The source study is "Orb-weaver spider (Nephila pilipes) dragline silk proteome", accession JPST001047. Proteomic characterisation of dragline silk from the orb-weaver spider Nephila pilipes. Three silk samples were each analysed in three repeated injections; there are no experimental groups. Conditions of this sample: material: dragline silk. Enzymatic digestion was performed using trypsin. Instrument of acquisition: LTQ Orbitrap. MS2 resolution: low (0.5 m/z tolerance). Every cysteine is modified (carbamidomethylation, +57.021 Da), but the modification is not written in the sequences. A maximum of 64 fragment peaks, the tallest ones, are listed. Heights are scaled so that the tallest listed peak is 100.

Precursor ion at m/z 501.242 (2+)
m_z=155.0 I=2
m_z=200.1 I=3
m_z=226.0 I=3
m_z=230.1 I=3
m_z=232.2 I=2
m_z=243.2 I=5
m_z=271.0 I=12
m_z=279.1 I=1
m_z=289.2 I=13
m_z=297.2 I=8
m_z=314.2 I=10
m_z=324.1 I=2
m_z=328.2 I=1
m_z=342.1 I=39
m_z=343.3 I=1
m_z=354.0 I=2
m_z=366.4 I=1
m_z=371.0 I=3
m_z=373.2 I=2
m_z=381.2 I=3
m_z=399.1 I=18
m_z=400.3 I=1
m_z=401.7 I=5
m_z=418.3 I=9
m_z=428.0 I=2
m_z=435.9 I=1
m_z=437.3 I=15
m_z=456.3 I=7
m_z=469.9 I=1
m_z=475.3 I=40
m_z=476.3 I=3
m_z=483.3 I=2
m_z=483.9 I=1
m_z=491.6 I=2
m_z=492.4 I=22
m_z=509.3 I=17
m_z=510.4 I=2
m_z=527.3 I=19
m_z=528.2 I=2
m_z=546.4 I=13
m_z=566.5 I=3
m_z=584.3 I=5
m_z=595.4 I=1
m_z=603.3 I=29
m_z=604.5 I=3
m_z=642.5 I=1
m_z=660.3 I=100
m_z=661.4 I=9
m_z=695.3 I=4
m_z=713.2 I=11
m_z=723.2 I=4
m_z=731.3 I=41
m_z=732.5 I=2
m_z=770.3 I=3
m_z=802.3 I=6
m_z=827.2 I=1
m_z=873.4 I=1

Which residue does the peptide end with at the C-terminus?
Arginine, symbol R.

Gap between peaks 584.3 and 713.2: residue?
Subtraction gives 128.9, which matches the residue mass of glutamate (E) (129.0).

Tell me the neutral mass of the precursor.
Applying (m/z − 1.00728) × 2 yields 1000.469 Da.

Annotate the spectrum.
m/z 232.2: y2 +GR
m/z 289.2: y3 +G
m/z 418.3: y4 +E
m/z 475.3: y5 +G
m/z 546.4: y6 +A
m/z 603.3: y7 +G
m/z 660.3: y8 +G
m/z 731.3: y9 +A
m/z 802.3: y10 +A
m/z 401.7: y10 2+
m/z 437.3: y11 2+ +A
m/z 200.1: b3 +GAA
m/z 271.0: b4 +A
m/z 342.1: b5 +A
m/z 399.1: b6 +G
m/z 456.3: b7 +G
m/z 527.3: b8 +A
m/z 584.3: b9 +G
m/z 713.2: b10 +E
m/z 770.3: b11 +G
m/z 381.2: b6-H2O
m/z 509.3: b8-H2O
m/z 566.5: b9-H2O
m/z 695.3: b10-H2O
m/z 243.2: a4
m/z 314.2: a5
m/z 492.4: prec-H2O 2+
m/z 476.3: y5 M+1
m/z 510.4: b8-H2O M+1
m/z 604.5: y7 M+1
m/z 661.4: y8 M+1
m/z 732.5: y9 M+1

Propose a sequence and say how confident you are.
{"GAAAAGGAGEGGR": 0.99}

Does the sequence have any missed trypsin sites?
It has none.